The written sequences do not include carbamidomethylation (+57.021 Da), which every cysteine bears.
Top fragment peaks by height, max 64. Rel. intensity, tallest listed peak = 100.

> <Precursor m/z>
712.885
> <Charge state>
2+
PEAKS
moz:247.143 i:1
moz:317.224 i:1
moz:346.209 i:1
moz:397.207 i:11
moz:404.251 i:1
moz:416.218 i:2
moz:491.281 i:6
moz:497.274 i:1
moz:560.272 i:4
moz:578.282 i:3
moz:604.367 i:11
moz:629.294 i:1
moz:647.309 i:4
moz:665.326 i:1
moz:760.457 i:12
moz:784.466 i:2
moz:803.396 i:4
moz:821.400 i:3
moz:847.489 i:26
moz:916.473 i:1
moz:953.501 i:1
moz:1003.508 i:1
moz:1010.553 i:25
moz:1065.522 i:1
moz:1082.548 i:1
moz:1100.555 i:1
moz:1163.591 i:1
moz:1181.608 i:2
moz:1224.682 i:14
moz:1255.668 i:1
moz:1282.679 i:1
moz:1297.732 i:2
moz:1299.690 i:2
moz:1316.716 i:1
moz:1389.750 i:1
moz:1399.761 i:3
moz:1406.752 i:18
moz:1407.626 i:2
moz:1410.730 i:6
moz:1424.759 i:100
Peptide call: EAK(hib)YSGVLSSIGK
Match probability: 90%
Modifications: hydroxyisobutyrylation on K3
Molecular formula: C63H105N15O22
Backbone bonds with an ion: 7 of 12
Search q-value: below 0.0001
From protein: Mitochondrial carrier homolog 1 (Mtch1, Q791T5)
Species: Mus musculus
Observed mass: 1423.755 Da
Order taken from the database: E1-A2, G6-V7, S10-K13
Peak labels:
| m/z | ion |
|---|---|
| 404.251 | y4 |
| 491.281 | y5 |
| 604.367 | y6 |
| 760.457 | y8 |
| 847.489 | y9 |
| 1010.553 | y10 |
| 1224.682 | y11 |
| 578.282 | b4 |
| 821.400 | b7 |
| 397.207 | b3-H2O |
| 560.272 | b4-H2O |
| 647.309 | b5-H2O |
| 803.396 | b7-H2O |
| 916.473 | b8-H2O |
| 1003.508 | b9-H2O |
| 1424.759 | parent |

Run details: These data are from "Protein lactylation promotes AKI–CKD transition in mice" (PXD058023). Species: Mus musculus. Recorded for this sample: material: kidney. The protease here was trypsin. MS/MS acquired on timsTOF Pro. Peaks come from MaxQuant's processed lists, in which most multiply charged fragments are given as 1+.